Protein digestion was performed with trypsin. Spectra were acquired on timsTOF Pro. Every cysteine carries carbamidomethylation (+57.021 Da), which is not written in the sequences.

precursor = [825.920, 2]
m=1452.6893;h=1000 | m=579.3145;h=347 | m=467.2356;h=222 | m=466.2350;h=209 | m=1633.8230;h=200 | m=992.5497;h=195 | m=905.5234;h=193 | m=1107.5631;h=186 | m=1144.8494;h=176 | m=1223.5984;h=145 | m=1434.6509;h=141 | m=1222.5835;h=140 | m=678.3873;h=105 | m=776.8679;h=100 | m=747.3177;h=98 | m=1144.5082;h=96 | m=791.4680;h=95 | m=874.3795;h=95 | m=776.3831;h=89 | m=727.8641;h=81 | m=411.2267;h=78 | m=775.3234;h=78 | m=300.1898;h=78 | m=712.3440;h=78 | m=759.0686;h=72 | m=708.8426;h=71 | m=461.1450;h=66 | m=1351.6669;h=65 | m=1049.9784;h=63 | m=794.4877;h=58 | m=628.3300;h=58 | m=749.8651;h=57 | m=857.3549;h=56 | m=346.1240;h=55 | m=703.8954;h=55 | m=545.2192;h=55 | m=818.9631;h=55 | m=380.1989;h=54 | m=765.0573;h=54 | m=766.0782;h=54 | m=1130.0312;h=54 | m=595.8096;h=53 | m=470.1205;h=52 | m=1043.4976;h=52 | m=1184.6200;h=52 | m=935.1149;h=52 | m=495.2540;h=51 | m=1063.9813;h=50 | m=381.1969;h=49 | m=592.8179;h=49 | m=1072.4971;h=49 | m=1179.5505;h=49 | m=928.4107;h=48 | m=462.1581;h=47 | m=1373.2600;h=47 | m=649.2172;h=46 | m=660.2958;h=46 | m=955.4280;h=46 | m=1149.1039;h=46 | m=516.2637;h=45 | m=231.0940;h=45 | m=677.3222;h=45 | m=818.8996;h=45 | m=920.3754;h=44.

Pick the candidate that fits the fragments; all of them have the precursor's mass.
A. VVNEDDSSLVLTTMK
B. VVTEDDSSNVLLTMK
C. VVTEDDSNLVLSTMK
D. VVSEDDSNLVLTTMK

VVTEDDSNLVLSTMK, listed as C. Per candidate, the matched b and y ions number 2 for A, 8 for B, 13 for C and 2 for D.

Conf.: confident, 99%
Identified fragments:
1452.6893 y13
579.3145 y5
466.2350 y4
992.5497 y9
905.5234 y8
1107.5631 y10
1434.6509 y13-H2O
1222.5835 y11
678.3873 y6
791.4680 y7
776.3831 y14^2
411.2267 b4-H2O
300.1898 b3
1351.6669 y12
346.1240 internal-TED
1072.4971 b10
955.4280 b9-H2O